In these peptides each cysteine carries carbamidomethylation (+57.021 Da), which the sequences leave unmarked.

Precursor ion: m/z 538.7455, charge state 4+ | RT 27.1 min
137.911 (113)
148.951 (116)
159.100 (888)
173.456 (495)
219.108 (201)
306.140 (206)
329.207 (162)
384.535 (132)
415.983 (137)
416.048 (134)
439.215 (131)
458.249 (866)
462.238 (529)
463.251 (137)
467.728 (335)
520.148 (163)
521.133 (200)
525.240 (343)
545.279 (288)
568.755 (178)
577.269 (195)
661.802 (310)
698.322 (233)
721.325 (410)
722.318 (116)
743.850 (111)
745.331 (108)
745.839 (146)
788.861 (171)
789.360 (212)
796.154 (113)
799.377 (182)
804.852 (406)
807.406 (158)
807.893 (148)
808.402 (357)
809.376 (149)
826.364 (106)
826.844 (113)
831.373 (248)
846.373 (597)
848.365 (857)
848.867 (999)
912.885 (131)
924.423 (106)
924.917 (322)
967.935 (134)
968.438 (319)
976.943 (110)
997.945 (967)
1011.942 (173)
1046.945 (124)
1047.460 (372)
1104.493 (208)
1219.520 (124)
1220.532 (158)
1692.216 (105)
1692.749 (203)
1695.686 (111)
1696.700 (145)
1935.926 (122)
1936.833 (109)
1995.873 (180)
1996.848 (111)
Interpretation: NSSRDSGRGDSVSDNGSEAVR, 0.99
Modified residues: none; Chemical formula: C80H134N32O38; Calculated monoisotopic mass: 2150.9537 Da; Error: -0.4 ppm; Intensity explained: 65%; Protein's organism: Mus musculus; Measured neutral mass: 2150.953 Da; Order not shown by the fragments: N1-S2, V12-S13, D14-G16, A19-V20
Assignments: 159.10 [z1], 219.11 [c2], 306.14 [c3], 329.21 [z3], 439.22 [c8^2], 458.25 [z4], 462.24 [c4], 467.73 [c9^2], 525.24 [c10^2], 545.28 [z5], 568.76 [c11^2], 577.27 [c5], 661.80 [c13^2], 721.33 [c7], 745.33 [z15^2], 745.84 [z15^2 M+1], 788.86 [z16^2], 789.36 [z16^2 M+1], 804.85 [c16^2], 831.37 [z8], 846.37 [z17^2], 848.37 [c17^2], 848.87 [c17^2 M+1], 912.89 [c18^2], 924.42 [z18^2], 967.94 [z19^2], 997.95 [c20^2], 1104.49 [z11], 1219.52 [z12], 1220.53 [z12+H], 1692.75 [z17+H]

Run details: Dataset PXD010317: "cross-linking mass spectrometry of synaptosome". Biological source: Mus musculus. Cross-linking mass spectrometry with the MS-cleavable cross-linker DSSO was used to map protein-protein interactions and complex architecture in synaptosome and microsome fractions from mouse hippocampus and cerebellum. Each preparation was fractionated by strong cation exchange and the later, higher-charged fractions were analysed by LC-MS. Proteolysis: trypsin. The peptide ions were fragmented by ETD; the mass spectrometer was LTQ Orbitrap Elite.